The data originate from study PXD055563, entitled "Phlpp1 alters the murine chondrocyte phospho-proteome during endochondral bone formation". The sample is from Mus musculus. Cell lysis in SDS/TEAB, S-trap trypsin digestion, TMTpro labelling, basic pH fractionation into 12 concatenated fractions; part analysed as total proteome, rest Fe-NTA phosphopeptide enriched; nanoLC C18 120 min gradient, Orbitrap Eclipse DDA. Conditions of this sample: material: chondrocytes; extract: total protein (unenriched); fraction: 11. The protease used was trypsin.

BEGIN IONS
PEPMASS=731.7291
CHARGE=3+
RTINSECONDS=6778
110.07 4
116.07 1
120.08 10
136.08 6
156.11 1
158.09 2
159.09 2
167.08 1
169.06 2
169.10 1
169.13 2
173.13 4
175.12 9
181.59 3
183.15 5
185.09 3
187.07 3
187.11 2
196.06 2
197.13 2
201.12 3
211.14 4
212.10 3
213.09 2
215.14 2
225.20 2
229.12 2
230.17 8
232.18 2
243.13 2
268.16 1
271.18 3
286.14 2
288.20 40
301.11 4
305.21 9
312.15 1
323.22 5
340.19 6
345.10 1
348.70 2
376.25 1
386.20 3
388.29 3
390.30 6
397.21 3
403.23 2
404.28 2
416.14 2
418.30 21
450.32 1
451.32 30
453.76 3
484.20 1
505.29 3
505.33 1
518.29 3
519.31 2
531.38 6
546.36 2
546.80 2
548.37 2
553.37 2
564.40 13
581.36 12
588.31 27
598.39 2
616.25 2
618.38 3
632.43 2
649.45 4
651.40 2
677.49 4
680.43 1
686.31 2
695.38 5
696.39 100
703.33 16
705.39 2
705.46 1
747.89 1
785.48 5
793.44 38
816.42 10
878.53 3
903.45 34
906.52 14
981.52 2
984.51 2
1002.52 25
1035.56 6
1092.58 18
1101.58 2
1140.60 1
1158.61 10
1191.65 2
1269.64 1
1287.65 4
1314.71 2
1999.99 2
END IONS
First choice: (+304.21)-LYDPLEGVVSIDGQDIR
Probability correct: 99%
Modifications: a TMTpro tag on the N-terminus
Elemental formula: C91[13C]7H158N22[15N]2O32
Monoisotopic mass: 2192.1650 Da
Intensity explained: 74%
Bonds covered: 15 of 16
Protein: ATP-dependent translocase ABCB1 (Abcb1b, P06795)
Species: Mus musculus
Observed mass: 2192.165 Da
Order not fixed by the main ion series: G13-Q14
Annotation:
175.12 y1+ +R
288.20 y2+ +I
403.23 y3+ +D
588.31 y5+ +GQ
703.33 y6+ +D
816.42 y7+ +I
903.45 y8+ +S
1002.52 y9+ +V
1101.58 y10+ +V
1158.61 y11+ +G
1287.65 y12+ +E
418.30 b1+ +(+304.21)-L
581.36 b2+ +Y
696.39 b3+ +D
793.44 b4+ +P
906.52 b5+ +L
1035.56 b6+ +E
1092.58 b7+ +G
1191.65 b8+ +V
158.09 y1-NH3+
271.18 y2-NH3+
386.20 y3-NH3+
686.31 y6-NH3+
984.51 y9-H2O+
1140.60 y11-H2O+
1269.64 y12-H2O+
390.30 a1+
553.37 a2+
878.53 a5+
169.06 int. EG-H2O
169.10 int. VS-H2O
173.13 int. SI-CO
183.15 int. PL-CO
185.09 int. DP-CO
187.07 int. EG
187.11 int. VS
201.12 int. SI
211.14 int. PL
213.09 int. DP
215.14 int. LE-CO
229.12 int. ID
243.13 int. LE
286.14 int. EGV
301.11 int. DGQ
340.19 int. PLE
397.21 int. PLEG
416.14 int. DGQD
136.08 immonium Y
305.21 tag ion